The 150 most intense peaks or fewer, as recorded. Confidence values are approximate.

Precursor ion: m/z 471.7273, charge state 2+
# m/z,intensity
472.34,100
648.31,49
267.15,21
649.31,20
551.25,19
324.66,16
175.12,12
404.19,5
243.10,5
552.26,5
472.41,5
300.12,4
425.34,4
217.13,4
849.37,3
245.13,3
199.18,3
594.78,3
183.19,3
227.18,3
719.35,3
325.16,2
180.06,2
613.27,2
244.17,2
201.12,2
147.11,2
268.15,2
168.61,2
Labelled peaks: 175.12 is y1, 404.19 is y3, 551.25 is y4, 648.31 is y5, 324.66 is y5(2+), 267.15 is a2, 217.13 is internal FP-CO, 245.13 is internal FP, 268.15 is a2 13C, 325.16 is y5(2+) 13C, 552.26 is y4 13C, 649.31 is y5 13C
Matches: {"FFPFNDR": 0.98}
Mods: none; Chemical formula: C46H59N11O11; Calculated monoisotopic mass: 941.4396 Da; Explained intensity: 52%; Bonds covered: 4 of 6; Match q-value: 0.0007

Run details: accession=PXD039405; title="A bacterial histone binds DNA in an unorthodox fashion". The sample: organism: Bdellovibrio bacteriovorus; material: cells; extract: whole cell extract; method: Q Exactive, HCD, 120 min gradient. Enzymatic digestion was performed using trypsin. These are HCD spectra.